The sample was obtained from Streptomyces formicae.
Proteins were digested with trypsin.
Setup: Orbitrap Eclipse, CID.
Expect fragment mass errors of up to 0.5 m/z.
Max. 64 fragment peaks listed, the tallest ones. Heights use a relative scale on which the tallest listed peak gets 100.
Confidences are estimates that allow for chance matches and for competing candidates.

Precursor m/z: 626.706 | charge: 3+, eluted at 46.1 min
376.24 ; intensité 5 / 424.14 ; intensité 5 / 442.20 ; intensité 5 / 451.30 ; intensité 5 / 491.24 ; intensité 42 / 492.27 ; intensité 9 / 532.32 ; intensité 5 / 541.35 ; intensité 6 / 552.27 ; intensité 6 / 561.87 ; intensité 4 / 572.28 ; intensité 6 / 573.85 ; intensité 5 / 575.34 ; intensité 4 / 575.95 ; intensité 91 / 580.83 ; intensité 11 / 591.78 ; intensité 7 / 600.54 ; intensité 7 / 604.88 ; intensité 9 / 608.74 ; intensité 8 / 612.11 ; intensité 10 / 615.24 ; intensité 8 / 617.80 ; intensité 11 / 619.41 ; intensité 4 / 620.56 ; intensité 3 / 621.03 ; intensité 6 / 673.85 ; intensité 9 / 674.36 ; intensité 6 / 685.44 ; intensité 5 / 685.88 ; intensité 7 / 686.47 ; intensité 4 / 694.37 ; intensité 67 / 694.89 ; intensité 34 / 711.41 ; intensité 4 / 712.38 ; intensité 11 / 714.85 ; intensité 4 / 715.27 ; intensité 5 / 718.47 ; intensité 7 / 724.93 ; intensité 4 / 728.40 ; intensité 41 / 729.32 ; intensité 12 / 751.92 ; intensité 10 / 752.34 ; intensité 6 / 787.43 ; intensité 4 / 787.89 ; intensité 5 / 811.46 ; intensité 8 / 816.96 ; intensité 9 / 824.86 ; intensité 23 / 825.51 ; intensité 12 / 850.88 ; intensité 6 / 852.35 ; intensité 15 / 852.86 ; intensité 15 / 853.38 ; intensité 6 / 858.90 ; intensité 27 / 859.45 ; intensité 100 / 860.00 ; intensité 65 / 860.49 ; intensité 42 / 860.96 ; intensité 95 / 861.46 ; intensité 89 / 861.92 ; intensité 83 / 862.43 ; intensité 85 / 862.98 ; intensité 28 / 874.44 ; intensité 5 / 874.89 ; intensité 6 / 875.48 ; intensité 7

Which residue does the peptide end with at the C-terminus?
Arginine, symbol R.

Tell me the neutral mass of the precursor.
The calculation (m/z − 1.00728) × 3 returns 1877.096 Da.

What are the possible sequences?
[+304.2071]-ADQVK[+304.2071]PVTANAR - 99%

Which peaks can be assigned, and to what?
ion	m/z
b1	376.24
b2	491.24
b2 iso1	492.27
y5	532.32
b5²⁺	575.95
y8²⁺	580.83
b3	619.41
b7²⁺	673.85
y10²⁺	694.37
b4	718.47
y7	728.40
y7 iso1	729.32
y11²⁺	751.92
b10²⁺	816.96
b11²⁺	852.86